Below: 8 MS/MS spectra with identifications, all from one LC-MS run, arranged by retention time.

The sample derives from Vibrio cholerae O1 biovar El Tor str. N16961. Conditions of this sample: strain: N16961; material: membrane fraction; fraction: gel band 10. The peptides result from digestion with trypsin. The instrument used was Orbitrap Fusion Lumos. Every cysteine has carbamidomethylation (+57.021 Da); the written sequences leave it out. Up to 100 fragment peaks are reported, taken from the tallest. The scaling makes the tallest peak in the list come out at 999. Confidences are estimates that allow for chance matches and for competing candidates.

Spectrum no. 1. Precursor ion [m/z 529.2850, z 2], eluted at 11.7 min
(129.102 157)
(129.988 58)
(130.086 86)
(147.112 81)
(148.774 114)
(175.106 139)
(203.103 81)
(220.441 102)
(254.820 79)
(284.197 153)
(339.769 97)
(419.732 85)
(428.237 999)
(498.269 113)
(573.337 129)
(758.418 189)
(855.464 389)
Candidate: TTPGQGVQAAK 0.90
Modifications: none
Matched peaks:
* 428.237 = y9^2+
* 855.464 = y9
* 758.418 = y8
* 129.102 = y1-18
* 175.106 = a2
* 573.337 = y6
* 130.086 = y1-17
* 419.732 = y9-17^2+
* 147.112 = y1
* 203.103 = b2

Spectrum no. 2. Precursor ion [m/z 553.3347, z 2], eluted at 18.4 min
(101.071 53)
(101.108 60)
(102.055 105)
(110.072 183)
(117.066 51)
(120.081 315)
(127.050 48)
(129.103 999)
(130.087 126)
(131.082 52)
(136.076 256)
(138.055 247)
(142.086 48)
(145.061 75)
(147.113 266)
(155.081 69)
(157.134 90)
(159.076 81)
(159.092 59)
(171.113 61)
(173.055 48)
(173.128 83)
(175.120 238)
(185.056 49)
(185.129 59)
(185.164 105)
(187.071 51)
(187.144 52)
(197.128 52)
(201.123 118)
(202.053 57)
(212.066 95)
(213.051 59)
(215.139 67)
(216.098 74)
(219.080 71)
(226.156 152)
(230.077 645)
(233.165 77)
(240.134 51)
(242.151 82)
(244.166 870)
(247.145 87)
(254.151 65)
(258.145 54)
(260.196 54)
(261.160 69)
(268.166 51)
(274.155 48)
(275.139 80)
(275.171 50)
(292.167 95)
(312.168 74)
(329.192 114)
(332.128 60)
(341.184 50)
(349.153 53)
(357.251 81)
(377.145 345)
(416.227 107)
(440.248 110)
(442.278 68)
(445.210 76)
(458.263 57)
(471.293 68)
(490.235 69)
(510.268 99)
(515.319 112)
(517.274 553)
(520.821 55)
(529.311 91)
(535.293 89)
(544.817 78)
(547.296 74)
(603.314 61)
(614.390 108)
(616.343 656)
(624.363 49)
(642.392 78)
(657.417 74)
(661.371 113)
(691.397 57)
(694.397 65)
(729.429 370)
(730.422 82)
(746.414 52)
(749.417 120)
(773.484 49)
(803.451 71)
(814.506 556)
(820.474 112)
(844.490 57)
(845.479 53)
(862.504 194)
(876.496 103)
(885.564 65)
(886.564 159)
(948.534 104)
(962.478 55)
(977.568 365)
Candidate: KYSIVSALPK 0.99
Modifications: none
Matched peaks:
* 129.103 = y1-18
* 244.166 = y2
* 814.506 = y8
* 977.568 = y9
* 147.113 = y1
* 136.076 = Imm-Y
* 862.504 = b8
* 226.156 = y2-18
* 130.087 = y1-17
* 749.417 = b7
* 515.319 = y5
* 614.390 = y6
* 292.167 = b2
* 357.251 = y3
* 275.139 = b2-17
* 544.817 = prec-17^2+
* 101.108 = a1
* 844.490 = b8-18
* 258.145 = internal VSA
* 845.479 = b8-17
* 240.134 = internal VSA-18
* 274.155 = b2-18
Likely also present: DNFLVTSPGR, 2+, precursor 553.29. Ions: y1 175.120, b2 230.077, y3 329.192, b3 377.145, y4 416.227, y5 517.274, y6 616.343, y7 729.429, y8 876.496

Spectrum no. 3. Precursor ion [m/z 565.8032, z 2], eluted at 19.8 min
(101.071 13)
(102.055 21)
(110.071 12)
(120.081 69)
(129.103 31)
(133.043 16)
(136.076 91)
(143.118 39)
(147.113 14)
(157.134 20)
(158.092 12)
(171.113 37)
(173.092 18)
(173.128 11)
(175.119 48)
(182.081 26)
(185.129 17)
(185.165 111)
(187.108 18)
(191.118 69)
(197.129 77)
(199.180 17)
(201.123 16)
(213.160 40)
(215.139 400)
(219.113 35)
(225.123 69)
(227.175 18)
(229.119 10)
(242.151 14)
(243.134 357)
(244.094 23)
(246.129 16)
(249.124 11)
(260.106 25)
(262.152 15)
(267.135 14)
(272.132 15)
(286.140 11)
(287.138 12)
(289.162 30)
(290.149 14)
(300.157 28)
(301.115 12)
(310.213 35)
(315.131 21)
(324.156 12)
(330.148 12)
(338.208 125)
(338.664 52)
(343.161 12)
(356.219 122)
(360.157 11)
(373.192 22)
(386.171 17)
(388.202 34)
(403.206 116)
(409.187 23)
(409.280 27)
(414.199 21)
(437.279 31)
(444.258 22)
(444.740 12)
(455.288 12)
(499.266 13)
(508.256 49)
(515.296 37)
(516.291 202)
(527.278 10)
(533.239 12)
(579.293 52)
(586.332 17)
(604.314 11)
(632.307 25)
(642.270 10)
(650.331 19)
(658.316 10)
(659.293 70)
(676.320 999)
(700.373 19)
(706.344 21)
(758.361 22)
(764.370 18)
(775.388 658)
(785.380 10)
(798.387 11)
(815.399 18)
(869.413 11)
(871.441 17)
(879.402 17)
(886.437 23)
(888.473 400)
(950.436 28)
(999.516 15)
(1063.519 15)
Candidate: ELLVCLNNR 0.99
Modifications: only the fixed ones
Matched peaks:
* 676.320 = y5
* 775.388 = y6
* 215.139 = a2
* 888.473 = y7
* 243.134 = b2
* 516.291 = y4
* 338.208 = b3-18
* 356.219 = b3
* 403.206 = y3
* 185.165 = internal LV-28
* 659.293 = y5-17
* 225.123 = b2-18
* 338.664 = y5^2+
* 175.119 = y1
* 213.160 = internal LV
* 388.202 = y6^2+
* 437.279 = b4-18
* 289.162 = y2
* 260.106 = internal VC
* 758.361 = y6-17
* 373.192 = internal LVC
* 102.055 = a1
* 227.175 = internal LL
* 871.441 = y7-17
* 199.180 = internal LL-28
* 133.043 = Imm-C(cam)
* 499.266 = y4-17
* 330.148 = y5-17^2+
* 455.288 = b4
* 444.740 = y7^2+
* 158.092 = y1-17
Likely also present: AFAGDAVIADNAAVM(ox)SR, 3+, precursor 565.61. Ions: b2 219.113, y2 262.152, b3 290.149, y3 409.187, y4 508.256, b6 533.239, y5 579.293, b7 632.307, y6 650.331, y7 764.370, y8 879.402, y9 950.436, y10 1063.519

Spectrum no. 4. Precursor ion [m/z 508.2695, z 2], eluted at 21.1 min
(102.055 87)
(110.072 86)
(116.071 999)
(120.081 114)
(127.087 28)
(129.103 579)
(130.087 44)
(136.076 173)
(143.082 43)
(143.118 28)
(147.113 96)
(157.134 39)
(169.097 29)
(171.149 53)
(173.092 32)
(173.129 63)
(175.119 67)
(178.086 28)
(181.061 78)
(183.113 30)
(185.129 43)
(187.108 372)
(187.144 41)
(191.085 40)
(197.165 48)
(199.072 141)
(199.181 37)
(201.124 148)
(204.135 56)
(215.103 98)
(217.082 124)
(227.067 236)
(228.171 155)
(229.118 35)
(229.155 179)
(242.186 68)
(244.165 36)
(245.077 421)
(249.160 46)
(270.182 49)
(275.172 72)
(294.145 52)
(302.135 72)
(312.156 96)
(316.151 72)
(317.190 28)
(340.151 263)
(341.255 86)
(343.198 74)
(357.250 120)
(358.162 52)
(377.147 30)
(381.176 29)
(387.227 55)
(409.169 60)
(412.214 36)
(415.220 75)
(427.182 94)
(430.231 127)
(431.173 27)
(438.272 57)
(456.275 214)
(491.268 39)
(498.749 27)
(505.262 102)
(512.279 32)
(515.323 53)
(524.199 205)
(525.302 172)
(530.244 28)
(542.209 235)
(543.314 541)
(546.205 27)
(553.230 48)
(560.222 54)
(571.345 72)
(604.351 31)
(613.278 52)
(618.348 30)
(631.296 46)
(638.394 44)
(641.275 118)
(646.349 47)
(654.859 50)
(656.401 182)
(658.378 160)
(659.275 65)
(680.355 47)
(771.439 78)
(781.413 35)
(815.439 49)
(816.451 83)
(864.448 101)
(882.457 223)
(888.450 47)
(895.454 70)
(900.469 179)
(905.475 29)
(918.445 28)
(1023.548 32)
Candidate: EDLSDVKLP 0.99
Modifications: none
Matched peaks:
* 116.071 = y1
* 245.077 = b2
* 340.151 = b3-18
* 227.067 = b2-18
* 542.209 = b5-18
* 882.457 = b8-18
* 229.155 = y2
* 900.469 = b8
* 658.378 = y6
* 430.231 = internal SDVK
* 217.082 = a2
* 357.250 = y3
* 641.275 = b6-18
* 427.182 = b4-18
* 102.055 = a1
* 341.255 = internal VKL
* 415.220 = internal LSDV
* 343.198 = internal DVK
* 302.135 = internal SDV
* 316.151 = internal DLS
* 571.345 = y5
* 560.222 = b5
* 358.162 = b3

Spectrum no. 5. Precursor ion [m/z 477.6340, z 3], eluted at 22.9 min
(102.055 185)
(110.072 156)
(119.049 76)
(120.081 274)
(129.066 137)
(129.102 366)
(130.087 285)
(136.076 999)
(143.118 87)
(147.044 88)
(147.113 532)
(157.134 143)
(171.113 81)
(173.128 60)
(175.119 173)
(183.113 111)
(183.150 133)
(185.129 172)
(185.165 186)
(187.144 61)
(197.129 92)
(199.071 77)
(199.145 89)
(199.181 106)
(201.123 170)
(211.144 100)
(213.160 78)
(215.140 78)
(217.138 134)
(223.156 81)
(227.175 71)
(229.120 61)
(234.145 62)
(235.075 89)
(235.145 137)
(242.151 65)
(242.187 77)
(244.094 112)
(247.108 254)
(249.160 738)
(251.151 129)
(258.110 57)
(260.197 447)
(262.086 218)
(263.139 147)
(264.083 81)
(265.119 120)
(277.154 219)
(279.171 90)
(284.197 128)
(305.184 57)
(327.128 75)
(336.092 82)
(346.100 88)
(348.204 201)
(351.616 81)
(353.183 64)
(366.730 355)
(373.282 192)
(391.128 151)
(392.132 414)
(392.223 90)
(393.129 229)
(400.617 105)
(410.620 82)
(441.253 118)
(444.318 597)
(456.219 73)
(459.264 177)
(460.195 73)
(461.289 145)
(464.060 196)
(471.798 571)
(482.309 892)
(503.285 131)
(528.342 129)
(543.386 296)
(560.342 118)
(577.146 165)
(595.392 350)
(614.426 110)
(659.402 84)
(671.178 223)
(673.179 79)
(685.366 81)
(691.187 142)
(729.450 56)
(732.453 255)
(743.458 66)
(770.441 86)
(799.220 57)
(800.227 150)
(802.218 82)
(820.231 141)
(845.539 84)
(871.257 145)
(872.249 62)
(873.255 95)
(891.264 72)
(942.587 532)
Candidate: LYVIPLHLPPLR 0.99
Modifications: none
Matched peaks:
* 136.076 = Imm-Y
* 482.309 = y4
* 249.160 = a2
* 471.798 = y8^2+
* 942.587 = y8
* 366.730 = y6^2+
* 595.392 = y5
* 732.453 = y6
* 277.154 = b2
* 348.204 = internal PLH
* 175.119 = y1
* 110.072 = Imm-H
* 461.289 = internal IPLH
* 528.342 = y9^2+
* 845.539 = y7
* 659.402 = y11^2+

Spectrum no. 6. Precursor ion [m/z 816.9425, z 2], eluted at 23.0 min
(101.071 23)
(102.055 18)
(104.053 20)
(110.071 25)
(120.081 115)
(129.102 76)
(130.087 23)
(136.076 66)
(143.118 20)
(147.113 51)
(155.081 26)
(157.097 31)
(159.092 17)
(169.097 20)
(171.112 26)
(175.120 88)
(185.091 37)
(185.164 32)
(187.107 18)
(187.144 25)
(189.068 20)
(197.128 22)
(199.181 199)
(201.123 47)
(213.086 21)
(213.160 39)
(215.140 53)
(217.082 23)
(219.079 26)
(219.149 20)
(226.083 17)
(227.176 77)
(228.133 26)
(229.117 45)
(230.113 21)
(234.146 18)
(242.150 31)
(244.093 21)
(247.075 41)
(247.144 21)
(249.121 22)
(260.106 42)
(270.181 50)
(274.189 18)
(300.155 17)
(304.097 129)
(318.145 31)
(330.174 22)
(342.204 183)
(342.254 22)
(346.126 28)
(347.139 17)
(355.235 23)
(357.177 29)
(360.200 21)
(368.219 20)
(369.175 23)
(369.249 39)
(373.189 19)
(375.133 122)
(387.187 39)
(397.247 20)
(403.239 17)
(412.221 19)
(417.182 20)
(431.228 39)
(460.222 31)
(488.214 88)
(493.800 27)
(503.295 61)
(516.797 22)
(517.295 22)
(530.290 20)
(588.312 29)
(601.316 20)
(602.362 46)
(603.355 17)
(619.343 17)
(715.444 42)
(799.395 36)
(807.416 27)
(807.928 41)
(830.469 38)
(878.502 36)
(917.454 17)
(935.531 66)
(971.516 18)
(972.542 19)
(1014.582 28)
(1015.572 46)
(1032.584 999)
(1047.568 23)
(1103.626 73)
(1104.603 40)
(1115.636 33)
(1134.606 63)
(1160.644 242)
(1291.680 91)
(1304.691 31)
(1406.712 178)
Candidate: LIDMGAPGYLVASAVR 0.99
Modifications: none
Matched peaks:
* 1032.584 = y10
* 1160.644 = y12
* 199.181 = a2
* 342.204 = b3
* 1406.712 = y14
* 304.097 = internal DMG
* 375.133 = internal DMGA
* 1291.680 = y13
* 175.120 = y1
* 227.176 = b2
* 1103.626 = y11
* 136.076 = Imm-Y
* 935.531 = y9
* 503.295 = y5
* 201.123 = internal ID-28
* 602.362 = y6
* 229.117 = internal ID
* 260.106 = internal MGA
* 715.444 = y7
* 247.075 = internal DM
* 431.228 = internal PGYL
* 213.160 = internal LV
* 878.502 = y8
* 185.164 = internal LV-28
* 318.145 = internal PGY
* 1014.582 = y10-18
* 155.081 = internal PG
* 171.112 = internal VA
* 219.079 = internal DM-28
* 517.295 = y10^2+ M+1
* 516.797 = y10^2+
* 230.113 = internal ASA
* 189.068 = internal MG
* 169.097 = internal AP
* 104.053 = Imm-M
* 143.118 = internal VA-28
* 417.182 = internal IDMG
* 274.189 = y2

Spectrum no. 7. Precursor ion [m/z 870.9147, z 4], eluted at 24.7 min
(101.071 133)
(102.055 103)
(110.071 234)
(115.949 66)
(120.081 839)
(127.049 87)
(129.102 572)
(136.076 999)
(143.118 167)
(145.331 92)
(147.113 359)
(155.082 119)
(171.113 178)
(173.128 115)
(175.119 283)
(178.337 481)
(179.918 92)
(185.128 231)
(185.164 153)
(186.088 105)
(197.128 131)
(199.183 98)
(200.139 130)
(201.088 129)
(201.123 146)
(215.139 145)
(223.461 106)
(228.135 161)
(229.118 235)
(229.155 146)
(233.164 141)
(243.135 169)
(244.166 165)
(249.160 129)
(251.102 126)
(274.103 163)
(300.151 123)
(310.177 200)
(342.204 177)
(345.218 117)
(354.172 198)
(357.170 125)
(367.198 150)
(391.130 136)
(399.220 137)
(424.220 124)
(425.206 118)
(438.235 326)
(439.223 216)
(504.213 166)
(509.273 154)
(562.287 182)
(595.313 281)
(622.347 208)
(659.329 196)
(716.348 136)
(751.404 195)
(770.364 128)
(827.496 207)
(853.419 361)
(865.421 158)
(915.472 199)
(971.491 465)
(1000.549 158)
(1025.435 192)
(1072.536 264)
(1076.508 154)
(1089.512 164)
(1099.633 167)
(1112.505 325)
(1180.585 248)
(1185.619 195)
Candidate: M(ox)ENLYFAGLFTDGELAKDVDYTGYELAAGYK 0.90
Modifications: oxidation on M1
Matched peaks:
* 136.076 = Imm-Y
* 120.081 = Imm-F
* 129.102 = y1-18
* 971.491 = y9
* 147.113 = y1
* 438.235 = y4
* 1072.536 = y10
* 622.347 = y6
* 310.177 = y2
* 751.404 = y7
* 504.213 = b4
* 1089.512 = y20^2+
* 274.103 = internal TDG
* 509.273 = y5
* 367.198 = y3
* 716.348 = y13-18^2+
* 391.130 = b3
* 102.055 = Imm-E

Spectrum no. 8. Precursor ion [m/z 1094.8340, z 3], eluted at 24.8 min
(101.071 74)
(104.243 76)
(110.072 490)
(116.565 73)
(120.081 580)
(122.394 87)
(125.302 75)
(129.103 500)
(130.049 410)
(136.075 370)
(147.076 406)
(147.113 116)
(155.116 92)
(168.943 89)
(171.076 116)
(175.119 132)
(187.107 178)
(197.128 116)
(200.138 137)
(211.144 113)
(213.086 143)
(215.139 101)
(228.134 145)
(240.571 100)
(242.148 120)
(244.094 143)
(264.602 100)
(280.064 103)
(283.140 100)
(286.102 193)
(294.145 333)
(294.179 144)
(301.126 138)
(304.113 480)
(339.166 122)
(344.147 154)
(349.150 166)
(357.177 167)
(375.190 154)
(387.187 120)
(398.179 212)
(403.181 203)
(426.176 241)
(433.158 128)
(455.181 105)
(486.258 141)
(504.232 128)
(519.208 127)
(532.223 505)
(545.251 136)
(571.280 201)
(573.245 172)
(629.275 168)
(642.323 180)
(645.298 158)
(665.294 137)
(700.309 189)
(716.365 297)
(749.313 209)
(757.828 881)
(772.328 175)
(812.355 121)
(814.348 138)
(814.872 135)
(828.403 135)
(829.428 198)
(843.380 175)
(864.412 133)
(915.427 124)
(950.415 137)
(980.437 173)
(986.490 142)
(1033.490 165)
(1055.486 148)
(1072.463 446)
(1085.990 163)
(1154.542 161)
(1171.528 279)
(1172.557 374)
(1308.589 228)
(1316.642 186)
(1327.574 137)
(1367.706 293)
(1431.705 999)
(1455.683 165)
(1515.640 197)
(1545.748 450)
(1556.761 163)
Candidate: SSNHFGAAAHYNAADIVTFHVGYENNSNFK 0.99
Modifications: none
Matched peaks:
* 757.828 = b15^2+
* 120.081 = Imm-F
* 129.103 = y1-18
* 110.072 = Imm-H
* 1072.463 = y9
* 147.076 = a2
* 136.075 = Imm-Y
* 1171.528 = y10
* 426.176 = b4
* 1308.589 = y11
* 398.179 = a4
* 749.313 = b15-17^2+
* 700.309 = b14^2+
* 772.328 = b8
* 843.380 = b9
* 980.437 = b10
* 573.245 = b5
* 629.275 = b12^2+
* 349.150 = internal YNA
* 1455.683 = y12
* 294.179 = y2
* 545.251 = a5
* 828.403 = y14^2+
* 147.113 = y1
Likely also present: STDVEINPWVFM(ox)IAGGYKF, 2+, precursor 1095.53. Ions: b3 304.113, b4 403.181, b5 532.223, y6 642.323